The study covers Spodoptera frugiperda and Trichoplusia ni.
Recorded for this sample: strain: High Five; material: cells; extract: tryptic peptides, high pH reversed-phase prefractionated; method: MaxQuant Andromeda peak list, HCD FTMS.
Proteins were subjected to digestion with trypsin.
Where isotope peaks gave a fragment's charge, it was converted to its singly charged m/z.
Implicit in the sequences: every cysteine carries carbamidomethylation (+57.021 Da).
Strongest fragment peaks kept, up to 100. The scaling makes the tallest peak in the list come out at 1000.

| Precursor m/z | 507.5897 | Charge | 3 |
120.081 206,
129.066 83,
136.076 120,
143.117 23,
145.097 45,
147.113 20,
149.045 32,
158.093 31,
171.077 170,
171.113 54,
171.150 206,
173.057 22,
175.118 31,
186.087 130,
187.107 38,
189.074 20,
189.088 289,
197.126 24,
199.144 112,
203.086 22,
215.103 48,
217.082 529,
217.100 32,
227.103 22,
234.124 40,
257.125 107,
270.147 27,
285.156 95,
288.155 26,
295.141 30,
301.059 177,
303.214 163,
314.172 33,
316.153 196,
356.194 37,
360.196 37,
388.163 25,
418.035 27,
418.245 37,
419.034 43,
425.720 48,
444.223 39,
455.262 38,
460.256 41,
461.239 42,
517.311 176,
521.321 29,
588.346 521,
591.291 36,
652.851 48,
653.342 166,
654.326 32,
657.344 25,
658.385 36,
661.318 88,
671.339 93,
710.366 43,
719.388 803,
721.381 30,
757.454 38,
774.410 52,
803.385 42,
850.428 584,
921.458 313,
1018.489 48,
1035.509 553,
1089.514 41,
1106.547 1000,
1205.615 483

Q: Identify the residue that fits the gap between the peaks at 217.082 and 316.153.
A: Delta = 99.071; match: valine (V) (residue mass 99.068).

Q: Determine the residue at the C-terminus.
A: Lysine, symbol K.

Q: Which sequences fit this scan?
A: TDVVANAMMAVDRK (prob. 99%)

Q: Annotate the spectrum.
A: [(143.117, "internal VA-CO"), (147.113, "y1"), (158.093, "internal AN-CO"), (171.113, "internal VA"), (171.150, "internal VV-CO"), (186.087, "internal AN"), (187.107, "internal DV-CO"), (189.088, "a2"), (199.144, "internal VV"), (203.086, "internal AM"), (215.103, "internal DV"), (217.082, "b2"), (257.125, "internal ANA"), (285.156, "internal VAN"), (288.155, "a3"), (303.214, "y2"), (314.172, "internal DVV"), (316.153, "b3"), (356.194, "internal VANA"), (360.196, "y6 2+"), (388.163, "internal ANAM"), (418.245, "y3"), (425.720, "y7 2+"), (461.239, "y8 2+"), (517.311, "y4"), (588.346, "y5"), (652.851, "y12 2+"), (671.339, "b7"), (710.366, "y13 2+"), (719.388, "y6"), (850.428, "y7"), (921.458, "y8"), (1018.489, "y9-NH3"), (1035.509, "y9"), (1089.514, "y10-NH3"), (1106.547, "y10"), (1205.615, "y11")]

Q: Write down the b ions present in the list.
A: b2, b3 and b7.

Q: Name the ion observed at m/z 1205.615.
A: Peak m/z 1205.615 -> y11: the last 11 residues (VANAMMAVDRK), charge 1+.

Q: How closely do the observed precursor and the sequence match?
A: Calc. m/z 507.5902, error -0.9 ppm.